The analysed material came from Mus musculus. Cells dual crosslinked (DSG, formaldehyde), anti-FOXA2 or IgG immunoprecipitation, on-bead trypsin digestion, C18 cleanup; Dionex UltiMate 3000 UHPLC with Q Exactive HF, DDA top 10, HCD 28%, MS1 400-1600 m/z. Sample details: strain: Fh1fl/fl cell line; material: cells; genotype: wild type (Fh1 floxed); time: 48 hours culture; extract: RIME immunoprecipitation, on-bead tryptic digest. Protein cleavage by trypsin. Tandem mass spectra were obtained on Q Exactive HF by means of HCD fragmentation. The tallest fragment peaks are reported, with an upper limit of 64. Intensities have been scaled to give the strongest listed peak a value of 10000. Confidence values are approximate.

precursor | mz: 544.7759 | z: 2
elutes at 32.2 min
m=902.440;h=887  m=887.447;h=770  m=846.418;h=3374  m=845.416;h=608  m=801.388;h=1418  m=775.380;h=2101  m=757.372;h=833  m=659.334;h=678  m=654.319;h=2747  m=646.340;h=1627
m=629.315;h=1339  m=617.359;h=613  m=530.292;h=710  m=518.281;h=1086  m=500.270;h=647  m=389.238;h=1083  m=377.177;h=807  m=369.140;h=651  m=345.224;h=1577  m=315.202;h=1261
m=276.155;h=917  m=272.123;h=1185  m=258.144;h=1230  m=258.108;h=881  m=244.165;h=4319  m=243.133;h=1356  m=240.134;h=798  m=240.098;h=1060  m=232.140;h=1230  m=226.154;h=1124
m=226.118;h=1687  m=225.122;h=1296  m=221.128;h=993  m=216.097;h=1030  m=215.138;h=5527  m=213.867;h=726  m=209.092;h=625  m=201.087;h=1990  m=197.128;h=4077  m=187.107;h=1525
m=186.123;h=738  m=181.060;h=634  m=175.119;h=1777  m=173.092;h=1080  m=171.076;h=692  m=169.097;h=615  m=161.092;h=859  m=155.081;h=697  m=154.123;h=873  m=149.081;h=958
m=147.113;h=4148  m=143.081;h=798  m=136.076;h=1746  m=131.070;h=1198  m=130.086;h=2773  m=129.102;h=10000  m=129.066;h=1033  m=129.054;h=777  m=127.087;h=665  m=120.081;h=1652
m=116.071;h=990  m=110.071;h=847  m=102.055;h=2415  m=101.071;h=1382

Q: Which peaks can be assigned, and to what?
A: 147.113 (y1+ +K), 276.155 (y2+ +E), 389.238 (y3+ +L), 518.281 (y4+ +E), 646.340 (y5+ +Q), 775.380 (y6+ +E), 846.418 (y7+ +A), 243.133 (b2+ +EL), 129.102 (y1-H2O+), 130.086 (y1-NH3+), 258.144 (y2-H2O+), 500.270 (y4-H2O+), 629.315 (y5-NH3+), 757.372 (y6-H2O+), 225.122 (b2-H2O+), 102.055 (a1+), 215.138 (a2+), 101.071 (immonium Q)

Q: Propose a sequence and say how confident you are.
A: {"ELAEQELEK": "99%"}

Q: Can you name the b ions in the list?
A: b2.

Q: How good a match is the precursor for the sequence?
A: The calculated m/z is 544.7771, so the error is -2.3 ppm.

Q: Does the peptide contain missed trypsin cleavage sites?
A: None present.

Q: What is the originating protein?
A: Plectin (Plec, Q9QXS1), residues 1833 to 1841.